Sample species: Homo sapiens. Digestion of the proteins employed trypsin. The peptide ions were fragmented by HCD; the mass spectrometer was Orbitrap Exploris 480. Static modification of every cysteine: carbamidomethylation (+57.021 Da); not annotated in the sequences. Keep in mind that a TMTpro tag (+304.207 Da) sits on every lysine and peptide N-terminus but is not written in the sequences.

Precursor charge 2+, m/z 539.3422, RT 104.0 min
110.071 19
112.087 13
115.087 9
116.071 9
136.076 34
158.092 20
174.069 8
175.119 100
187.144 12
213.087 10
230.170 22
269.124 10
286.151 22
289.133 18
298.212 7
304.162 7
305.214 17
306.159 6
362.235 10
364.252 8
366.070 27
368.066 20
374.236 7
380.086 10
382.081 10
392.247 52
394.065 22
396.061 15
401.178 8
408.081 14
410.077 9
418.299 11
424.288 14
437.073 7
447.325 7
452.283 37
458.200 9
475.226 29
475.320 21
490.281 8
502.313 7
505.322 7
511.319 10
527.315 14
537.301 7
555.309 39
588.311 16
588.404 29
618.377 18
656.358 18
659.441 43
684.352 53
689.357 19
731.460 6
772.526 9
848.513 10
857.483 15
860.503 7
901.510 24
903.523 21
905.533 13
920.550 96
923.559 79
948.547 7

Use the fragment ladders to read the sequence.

Precursor neutral mass is 1076.670 Da (m/z 539.3422, charge state 2+).

From the C-terminus, the y series, with water plus one proton (19.018) as its origin:
y1 175.119: +156.101 = R
y2 306.159: +131.040 = M
y4 490.281: +184.122 = possibly A + L/I (order not shown)
Mass difference, last y ion to MH+: 587.40 = a stretch of undetermined residues

With a proton (1.007) as the starting point, the b ladder from the N-terminus reads:
b1 362.235: +361.228 = G with the terminal +304.21
b2 475.320: +113.085 = L/I
b3 588.404: +113.084 = L/I
b4 659.441: +71.037 = A
b5 772.526: +113.085 = L/I
Step from the last b ion to MH+ less water: 287.14 = possibly M + R, or T + W (order not shown)

The match is the peptide GILAIMR. Its calculated mass is 1076.670 Da. The mass differences alone cannot distinguish L from I.

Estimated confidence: 99%
What each peak is:
imm. R-NH3	112.087
y1-NH3	158.092
y1	175.119
y2-NH3	289.133
internal-ILA	298.212
whole tag	305.214
y2	306.159
b1	362.235
a2	447.325
b2	475.320
y4	490.281
b3	588.404
b4	659.441
b5	772.526